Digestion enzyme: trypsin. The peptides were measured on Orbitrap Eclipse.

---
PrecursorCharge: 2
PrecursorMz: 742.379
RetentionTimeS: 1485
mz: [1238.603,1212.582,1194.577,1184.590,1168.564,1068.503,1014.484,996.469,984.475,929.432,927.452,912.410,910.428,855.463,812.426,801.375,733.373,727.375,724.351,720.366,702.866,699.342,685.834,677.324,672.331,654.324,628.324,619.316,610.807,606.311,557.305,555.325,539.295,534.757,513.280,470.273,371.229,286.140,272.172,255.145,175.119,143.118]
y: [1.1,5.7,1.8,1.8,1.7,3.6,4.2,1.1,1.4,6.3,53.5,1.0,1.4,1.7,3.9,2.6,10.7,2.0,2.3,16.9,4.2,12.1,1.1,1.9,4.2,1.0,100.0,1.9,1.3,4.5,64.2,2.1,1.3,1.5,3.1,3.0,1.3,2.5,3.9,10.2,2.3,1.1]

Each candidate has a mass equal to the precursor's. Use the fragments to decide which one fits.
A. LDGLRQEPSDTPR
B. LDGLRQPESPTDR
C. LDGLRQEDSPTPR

C, LDGLRQEDSPTPR.

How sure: confident, 99%
Fragment matches:
- 175.119: y1+
- 272.172: y2+
- 470.273: y4+
- 557.305: y5+
- 672.331: y6+
- 801.375: y7+
- 929.432: y8+
- 628.324: y11++
- 685.834: y12++
- 286.140: b3+
- 555.325: b5+
- 812.426: b7+
- 927.452: b8+
- 1014.484: b9+
- 1212.582: b11+
- 255.145: y2-NH3+
- 539.295: y5-H2O+
- 654.324: y6-H2O+
- 912.410: y8-NH3+
- 1068.503: y9-NH3+
- 534.757: y9-NH3++
- 1238.603: y11-NH3+
- 619.316: y11-H2O++
- 677.324: y12-NH3++
- 910.428: b8-NH3+
- 996.469: b9-H2O+
- 1194.577: b11-H2O+
- 1184.590: a11+
- 733.373: p-H2O++